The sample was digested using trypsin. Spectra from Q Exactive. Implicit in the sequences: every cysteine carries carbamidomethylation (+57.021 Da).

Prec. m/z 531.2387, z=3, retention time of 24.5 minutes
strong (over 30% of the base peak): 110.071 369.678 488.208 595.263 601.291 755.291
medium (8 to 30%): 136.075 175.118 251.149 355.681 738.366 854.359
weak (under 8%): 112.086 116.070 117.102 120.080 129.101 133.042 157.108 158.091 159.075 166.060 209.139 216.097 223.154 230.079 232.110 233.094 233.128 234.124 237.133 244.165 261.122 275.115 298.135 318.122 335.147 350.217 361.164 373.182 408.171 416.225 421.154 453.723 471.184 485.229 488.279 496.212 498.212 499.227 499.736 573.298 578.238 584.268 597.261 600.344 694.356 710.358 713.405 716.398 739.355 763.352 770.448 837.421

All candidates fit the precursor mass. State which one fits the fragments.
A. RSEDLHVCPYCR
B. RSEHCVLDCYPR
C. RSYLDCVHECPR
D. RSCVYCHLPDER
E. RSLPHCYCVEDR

A - RSEDLHVCPYCR. Counting the matched b and y ions gives 14 for A, 5 for B, 1 for C, 1 for D and 1 for E.

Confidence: 99%
Matched peaks: y1 (175.118); y2 (335.147); y3 (498.212); y4 (595.263); y4^2+ (298.135); y5 (755.291); y6 (854.359); y7^2+ (496.212); b3 (373.182); b4 (488.208); b5 (601.291); b6^2+ (369.678); b7 (837.421); b8^2+ (499.227); y1-H2O (157.108); y1-NH3 (158.091); y2-NH3 (318.122); y4-NH3 (578.238); b4-NH3 (471.184); b5-NH3 (584.268); b6-NH3^2+ (361.164); a5 (573.298); internal HV-CO (209.139); internal LH-CO (223.154); internal PY-CO (233.128); internal HV (237.133); internal LH (251.149); internal PY (261.122); internal LHV (350.217); internal CPY (421.154); imm. H (110.071); imm. R-NH3 (112.086); imm. C(cam) (133.042); imm. Y (136.075)